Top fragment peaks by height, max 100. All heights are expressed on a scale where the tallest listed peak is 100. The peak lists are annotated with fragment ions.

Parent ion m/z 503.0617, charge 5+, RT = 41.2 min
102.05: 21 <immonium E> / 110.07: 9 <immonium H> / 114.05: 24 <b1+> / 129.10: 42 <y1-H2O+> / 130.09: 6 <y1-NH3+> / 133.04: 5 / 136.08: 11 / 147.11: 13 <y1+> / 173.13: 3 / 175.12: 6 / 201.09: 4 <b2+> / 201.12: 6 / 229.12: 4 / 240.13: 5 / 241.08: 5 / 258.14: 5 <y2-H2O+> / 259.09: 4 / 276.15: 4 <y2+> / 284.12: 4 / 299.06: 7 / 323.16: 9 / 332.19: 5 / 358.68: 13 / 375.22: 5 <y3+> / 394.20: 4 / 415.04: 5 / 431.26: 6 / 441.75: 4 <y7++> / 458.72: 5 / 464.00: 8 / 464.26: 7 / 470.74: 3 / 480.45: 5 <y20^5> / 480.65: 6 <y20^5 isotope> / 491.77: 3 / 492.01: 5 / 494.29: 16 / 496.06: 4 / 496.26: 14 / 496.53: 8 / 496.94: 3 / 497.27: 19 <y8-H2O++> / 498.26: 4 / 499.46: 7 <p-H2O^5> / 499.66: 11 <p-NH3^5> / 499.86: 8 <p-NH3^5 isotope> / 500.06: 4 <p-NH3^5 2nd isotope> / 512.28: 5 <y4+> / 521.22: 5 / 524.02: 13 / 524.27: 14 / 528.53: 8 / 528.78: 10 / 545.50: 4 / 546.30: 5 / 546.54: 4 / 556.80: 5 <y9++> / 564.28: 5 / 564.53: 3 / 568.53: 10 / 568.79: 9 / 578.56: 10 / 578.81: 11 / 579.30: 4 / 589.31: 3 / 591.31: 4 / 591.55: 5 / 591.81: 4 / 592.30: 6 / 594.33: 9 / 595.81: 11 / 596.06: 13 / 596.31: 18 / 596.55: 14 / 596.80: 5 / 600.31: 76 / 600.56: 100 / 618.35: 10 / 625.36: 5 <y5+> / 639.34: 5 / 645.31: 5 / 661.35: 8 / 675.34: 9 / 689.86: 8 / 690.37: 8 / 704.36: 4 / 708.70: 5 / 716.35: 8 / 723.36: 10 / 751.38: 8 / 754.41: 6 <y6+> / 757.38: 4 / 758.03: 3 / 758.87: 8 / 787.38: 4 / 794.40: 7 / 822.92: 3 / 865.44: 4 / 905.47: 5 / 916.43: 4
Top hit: [+42.0106]-ASEQLARRENTTTEKEIHVEK [good]
Mods: acetylation on the N-terminus
Molecular formula: C104H175N33O39
Calculated monoisotopic mass: 2510.2725 Da
Precursor mass error: -0.1 ppm
Matched intensity: 24%
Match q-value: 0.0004
Order not fixed by the main ion series: E3-T12, T13-E14
Probably mixed in: RHVADMAEYVGQK/3 at m/z 501.92, with y3+ at 332.19, y4+ at 431.26, b5+ at 579.30, y5+ at 594.33, y6+ at 723.36, y7+ at 794.40

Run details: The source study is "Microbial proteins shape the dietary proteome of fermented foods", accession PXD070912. Sample conditions: material: tempeh; extract: SDS lysate, S-Trap tryptic peptides. Proteins were proteolysed with trypsin. The peptide ions were fragmented by HCD; the mass spectrometer was Orbitrap Exploris 480.